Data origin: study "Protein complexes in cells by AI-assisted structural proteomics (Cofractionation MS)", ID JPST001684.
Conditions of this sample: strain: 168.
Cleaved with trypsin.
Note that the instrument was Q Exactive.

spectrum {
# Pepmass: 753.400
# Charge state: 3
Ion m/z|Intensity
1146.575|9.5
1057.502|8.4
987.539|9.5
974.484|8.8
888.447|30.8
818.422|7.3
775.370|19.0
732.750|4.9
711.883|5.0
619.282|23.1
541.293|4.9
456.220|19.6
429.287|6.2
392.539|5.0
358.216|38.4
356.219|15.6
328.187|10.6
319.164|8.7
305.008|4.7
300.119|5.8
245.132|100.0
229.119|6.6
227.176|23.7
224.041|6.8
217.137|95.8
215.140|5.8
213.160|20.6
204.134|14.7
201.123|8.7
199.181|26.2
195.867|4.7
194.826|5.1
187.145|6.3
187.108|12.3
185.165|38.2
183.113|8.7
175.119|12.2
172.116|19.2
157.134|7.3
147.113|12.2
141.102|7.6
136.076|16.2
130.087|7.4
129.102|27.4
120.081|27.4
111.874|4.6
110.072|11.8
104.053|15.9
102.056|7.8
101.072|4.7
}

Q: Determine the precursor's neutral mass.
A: With 1.00728 as the proton mass, (m/z − 1.00728) × 3 = 2257.178 Da.

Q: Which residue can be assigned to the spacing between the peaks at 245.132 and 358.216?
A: The gap amounts to 113.084; the matching residue is leucine or isoleucine (L/I) at residue mass 113.084.

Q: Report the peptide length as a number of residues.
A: Peptide length = 21 residues.

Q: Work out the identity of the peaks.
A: 147.11 y1; 204.13 y2; 319.16 y3; 456.22 y4; 619.28 y5; 775.37 y7; 888.45 y8; 987.54 y9; 245.13 b2; 358.22 b3; 129.10 y1-H2O; 130.09 y1-NH3; 187.11 y2-NH3; 217.14 a2; 183.11 int. TV-H2O; 185.17 int. LV-CO; 199.18 int. LL-CO; 201.12 int. TV; 213.16 int. LV; 227.18 int. LL; 229.12 int. ID; 328.19 int. VID; 104.05 immonium M; 110.07 immonium H; 136.08 immonium Y

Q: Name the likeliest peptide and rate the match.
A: MLLVIDVGNTNTVLGVYHDGK - very strong, 99%